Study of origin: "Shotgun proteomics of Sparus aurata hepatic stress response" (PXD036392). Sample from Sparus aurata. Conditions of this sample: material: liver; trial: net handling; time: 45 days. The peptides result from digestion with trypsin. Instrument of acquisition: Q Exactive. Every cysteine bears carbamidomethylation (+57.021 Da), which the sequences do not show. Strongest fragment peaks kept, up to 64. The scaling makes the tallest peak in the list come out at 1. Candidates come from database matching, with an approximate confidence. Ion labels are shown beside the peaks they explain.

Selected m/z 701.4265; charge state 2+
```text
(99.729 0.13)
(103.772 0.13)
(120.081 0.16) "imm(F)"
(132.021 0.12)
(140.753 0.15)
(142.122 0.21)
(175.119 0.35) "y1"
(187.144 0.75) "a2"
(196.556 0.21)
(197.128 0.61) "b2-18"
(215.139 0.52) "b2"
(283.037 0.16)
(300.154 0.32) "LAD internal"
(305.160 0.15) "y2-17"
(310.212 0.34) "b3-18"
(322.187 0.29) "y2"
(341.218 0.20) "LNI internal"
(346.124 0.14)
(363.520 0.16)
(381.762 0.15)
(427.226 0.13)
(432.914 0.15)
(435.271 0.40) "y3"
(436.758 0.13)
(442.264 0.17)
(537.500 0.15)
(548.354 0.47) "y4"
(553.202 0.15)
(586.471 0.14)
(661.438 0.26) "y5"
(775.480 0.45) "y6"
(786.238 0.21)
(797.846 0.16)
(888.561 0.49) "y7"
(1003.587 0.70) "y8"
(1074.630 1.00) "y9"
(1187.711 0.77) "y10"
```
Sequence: LTLADLNILLFR
Match confidence: 99%
Modifications: none
Precursor error: -0.5 ppm
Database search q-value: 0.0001
Protein: Glycogen debranching enzyme (AGL, A0A671UFB2)
Taxon: Sparus aurata